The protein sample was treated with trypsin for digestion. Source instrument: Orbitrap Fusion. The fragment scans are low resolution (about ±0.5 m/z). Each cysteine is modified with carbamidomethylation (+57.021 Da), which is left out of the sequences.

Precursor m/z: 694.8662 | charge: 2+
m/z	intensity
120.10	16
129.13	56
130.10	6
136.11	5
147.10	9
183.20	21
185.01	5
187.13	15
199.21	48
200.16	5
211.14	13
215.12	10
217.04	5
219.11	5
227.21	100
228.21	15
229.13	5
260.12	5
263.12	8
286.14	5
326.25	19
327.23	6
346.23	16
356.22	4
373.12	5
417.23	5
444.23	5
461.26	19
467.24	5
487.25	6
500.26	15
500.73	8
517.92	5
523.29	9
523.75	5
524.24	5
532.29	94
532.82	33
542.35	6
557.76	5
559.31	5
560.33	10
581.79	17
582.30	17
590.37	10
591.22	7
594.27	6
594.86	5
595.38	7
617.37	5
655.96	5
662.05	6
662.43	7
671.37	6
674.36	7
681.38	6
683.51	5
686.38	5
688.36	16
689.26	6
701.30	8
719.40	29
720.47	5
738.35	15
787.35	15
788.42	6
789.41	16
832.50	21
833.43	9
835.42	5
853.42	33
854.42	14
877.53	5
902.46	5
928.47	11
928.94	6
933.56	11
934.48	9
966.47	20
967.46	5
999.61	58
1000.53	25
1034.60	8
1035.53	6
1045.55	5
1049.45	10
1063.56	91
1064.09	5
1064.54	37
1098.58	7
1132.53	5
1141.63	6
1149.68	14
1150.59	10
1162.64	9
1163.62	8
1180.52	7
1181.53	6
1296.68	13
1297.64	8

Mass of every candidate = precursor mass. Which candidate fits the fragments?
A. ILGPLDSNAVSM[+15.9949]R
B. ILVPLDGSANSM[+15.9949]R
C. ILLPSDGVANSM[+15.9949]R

B, which is ILVPLDGSANSM[+15.9949]R. Matches (b and y ions) = 3 for A, 12 for B and 7 for C.

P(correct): 99%
Peaks accounted for:
y4	523.29
y5	594.27
y6	681.38
y7	738.35
y8	853.42
y9	966.47
y10	1063.56
y10^2	532.29
y11	1162.64
y11^2	581.79
b2	227.21
b3	326.25
y8-18	835.42
y10-18	1045.55
a2	199.21
y8 iso1	854.42
y9 iso1	967.46
y11 iso1	1163.62